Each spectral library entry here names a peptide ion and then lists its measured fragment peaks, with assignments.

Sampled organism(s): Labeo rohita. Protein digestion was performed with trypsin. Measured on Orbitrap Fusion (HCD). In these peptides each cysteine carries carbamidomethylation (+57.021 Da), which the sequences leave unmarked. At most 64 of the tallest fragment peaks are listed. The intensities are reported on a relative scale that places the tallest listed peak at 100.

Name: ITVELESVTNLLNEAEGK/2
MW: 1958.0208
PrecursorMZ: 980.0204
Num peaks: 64
120.079 14
129.101 6 y1-H2O
147.111 7 y1
173.126 8 internal-TV-CO
173.478 18
187.142 13 a2
197.126 30 b2-H2O
201.121 17 internal-TV
204.132 26 y2
215.136 32 b2
229.116 23 internal-VE
243.131 15 internal-EL
296.194 45 b3-H2O
315.163 10 y3-H2O
317.215 8
330.163 30 internal-TVE
333.174 18 y3
342.199 11 internal-VEL
372.173 9 internal-ELE
404.210 25 y4
415.252 12 a4
418.262 15
425.236 20 b4-H2O
439.251 9
443.246 58 b4
464.282 8
517.332 8
533.253 17 y5
538.320 12 b5-H2O
554.278 13
556.328 11 b5
572.289 13
611.333 11
630.413 7
647.295 49 y6
667.358 9 b6-H2O
685.362 10
722.363 7
740.383 8
754.394 11 b7-H2O
760.377 35 y7
831.394 14
853.460 9 b8-H2O
872.528 7
873.463 17 y8
902.430 32
987.503 30 y9
1071.529 8 y10-NH3
1088.549 100 y10
1128.524 18
1129.596 13
1130.617 8
1187.618 31 y11
1199.639 8 b11
1257.634 9
1274.651 68 y12
1315.731 6
1385.682 7 y13-H2O
1386.677 9 y13-H2O 13C
1403.690 47 y13
1491.672 7
1516.775 25 y14
1645.811 11 y15
1646.818 12 y15 13C
Estimated confidence: confident

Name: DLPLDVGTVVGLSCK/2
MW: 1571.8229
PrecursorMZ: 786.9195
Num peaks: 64
120.079 35
129.101 24 y1-H2O
130.065 9
130.085 16 y1-NH3
136.075 16
143.116 31
147.111 33 y1
171.111 56
173.126 23
173.467 72
173.486 20
183.148 55
201.122 42 a2
211.142 38
217.079 11
229.116 14 b2
240.132 27
258.143 37
260.194 32
284.194 14
307.139 15 y2
316.148 16
324.224 12 internal-LPL
326.168 100 b3
343.229 8
353.215 9
373.279 10
394.174 31 y3
397.243 18
403.271 11
425.234 19 internal-PLDV
507.257 14 y4
540.269 9
541.264 9
544.647 8
564.277 44 y5
583.413 66
585.071 8
663.341 32 y6
664.355 23
672.859 67 y13 2+
762.401 18 y7
769.489 28
846.422 12 y8-NH3
863.462 16 y8
864.449 8
920.478 93 y9
977.466 26
984.582 28
1019.546 29 y10
1085.618 33
1086.623 39
1134.569 76 y11
1140.519 20
1141.531 24
1200.657 39
1201.653 44
1229.638 9 y12-H2O
1247.652 23 y12
1287.577 9
1288.590 12
1314.747 12
1344.691 25 y13
1401.773 18
Estimated confidence: confident

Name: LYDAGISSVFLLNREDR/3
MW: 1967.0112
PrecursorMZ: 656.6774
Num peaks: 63
104.556 3
120.080 17 imm(F)
124.775 3
129.101 8
130.064 4
130.086 5
136.074 69 imm(Y)
143.117 10
147.111 6
149.840 3
151.440 3
155.079 3
156.061 4
159.090 4
169.132 11
173.127 4
173.465 46
173.484 25
175.117 17 y1
186.656 4
191.080 11
197.126 6
199.178 11 internal-LL-CO
219.148 8
226.390 4
227.173 5 internal-LL
228.131 5 internal-LN
242.150 4
243.804 4
244.090 4 internal-DAG
244.194 4
249.125 7
249.158 54 a2
258.143 5 internal-GIS
261.086 4
277.116 10
277.154 12 b2
279.095 5 internal-YD
290.145 7 y2
317.634 4
322.152 9
350.148 7
392.179 14 b3
543.145 4
544.306 52
575.984 4
625.336 5
668.348 26 y11 2+
724.890 5 y12 2+
725.399 6
742.402 5
753.400 37 y13 2+
785.375 5
788.918 47 y14 2+
801.609 5
846.431 100 y15 2+
891.486 17
927.963 21 y16 2+
990.536 10
1087.597 19
1137.523 5
1813.561 6
1847.898 5
Estimated confidence: confident

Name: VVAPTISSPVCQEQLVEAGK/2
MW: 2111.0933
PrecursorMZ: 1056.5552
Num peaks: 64
126.053 6
129.101 8 y1-H2O
130.551 4
138.054 14
141.101 5
150.847 5
162.418 4
168.065 5
171.111 11 internal-VA
171.147 16 a2
173.475 100
175.118 5
181.096 14 internal-PT-H2O
186.074 6
199.106 14 internal-PT
199.143 29 b2
204.085 20
204.132 15 y2
210.806 4
240.100 4
241.890 5
252.132 15 internal-APT-H2O
270.142 11 internal-APT
270.178 10 b3
274.089 10
275.170 27 y3
284.195 9
294.179 23 internal-PTI-H2O
312.191 12 internal-PTI
381.214 10
386.201 7 y4-H2O
399.219 11 internal-PTIS
404.210 32 y4
437.079 6
450.277 6 b5-H2O
468.239 7
482.288 7
486.250 8 y5-NH3
503.282 11 y5
510.327 5
539.279 5
553.370 6 a6
581.360 8 b6
616.365 14 y6
674.309 6
679.339 11 y12 2+
713.329 5
719.400 6
744.422 8 y7
904.446 11
912.959 7 y17-H2O 2+
913.450 12 y17-NH3 2+
921.959 39 y17 2+
954.461 8
957.469 18 y18 2+
958.499 6
1001.532 8 y9
1161.542 17 y10
1357.659 83 y12
1359.644 8
1444.691 35 y13
1531.726 52 y14
1644.816 10 y15
1842.910 7 y17
Estimated confidence: confident